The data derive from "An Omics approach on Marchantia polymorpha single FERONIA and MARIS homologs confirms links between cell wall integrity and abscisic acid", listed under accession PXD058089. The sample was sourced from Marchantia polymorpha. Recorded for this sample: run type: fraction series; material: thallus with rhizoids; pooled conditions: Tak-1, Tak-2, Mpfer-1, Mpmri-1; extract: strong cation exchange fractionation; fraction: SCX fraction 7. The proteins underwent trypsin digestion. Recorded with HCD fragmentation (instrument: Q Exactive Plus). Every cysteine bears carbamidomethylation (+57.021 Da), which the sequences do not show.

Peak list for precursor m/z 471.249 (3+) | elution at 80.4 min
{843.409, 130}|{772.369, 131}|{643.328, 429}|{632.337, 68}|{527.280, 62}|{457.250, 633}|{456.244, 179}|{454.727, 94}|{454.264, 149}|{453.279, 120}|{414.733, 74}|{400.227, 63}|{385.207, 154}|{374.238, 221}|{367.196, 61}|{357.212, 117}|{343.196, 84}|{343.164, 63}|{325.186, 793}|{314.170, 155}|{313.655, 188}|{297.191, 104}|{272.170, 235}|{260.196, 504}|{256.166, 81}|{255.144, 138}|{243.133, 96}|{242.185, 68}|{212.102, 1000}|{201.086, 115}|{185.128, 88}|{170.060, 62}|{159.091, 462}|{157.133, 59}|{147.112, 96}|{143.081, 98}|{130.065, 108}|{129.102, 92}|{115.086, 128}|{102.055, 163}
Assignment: AAIEALAEWGQPR - confident, 99%
PTMs: none
Elemental formula: C63H98N18O19
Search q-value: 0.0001
Neutral mass: 1410.725 Da
Order not shown by the fragments: P12-R13
Peak assignments:
{843.409, 130} <y7>|{772.369, 131} <y6>|{643.328, 429} <y5>|{632.337, 68} <unknown>|{527.280, 62} <unknown>|{457.250, 633} <y4>|{456.244, 179} <b5>|{454.727, 94} <unknown>|{454.264, 149} <unknown>|{453.279, 120} <unknown>|{414.733, 74} <unknown>|{400.227, 63} <y3>|{385.207, 154} <b4>|{374.238, 221} <unknown>|{367.196, 61} <b4-H2O>|{357.212, 117} <a4>|{343.196, 84} <unknown>|{343.164, 63} <unknown>|{325.186, 793} <unknown>|{314.170, 155} <internal-AIE>|{313.655, 188} <y5-NH3++>|{297.191, 104} <unknown>|{272.170, 235} <y2>|{260.196, 504} <unknown>|{256.166, 81} <b3>|{255.144, 138} <y2-NH3>|{243.133, 96} <internal-IE>|{242.185, 68} <unknown>|{212.102, 1000} <unknown>|{201.086, 115} <internal-EA>|{185.128, 88} <internal-AI>|{170.060, 62} <unknown>|{159.091, 462} <imm W>|{157.133, 59} <internal-AI-CO>|{147.112, 96} <unknown>|{143.081, 98} <b2>|{130.065, 108} <unknown>|{129.102, 92} <unknown>|{115.086, 128} <a2>|{102.055, 163} <imm E>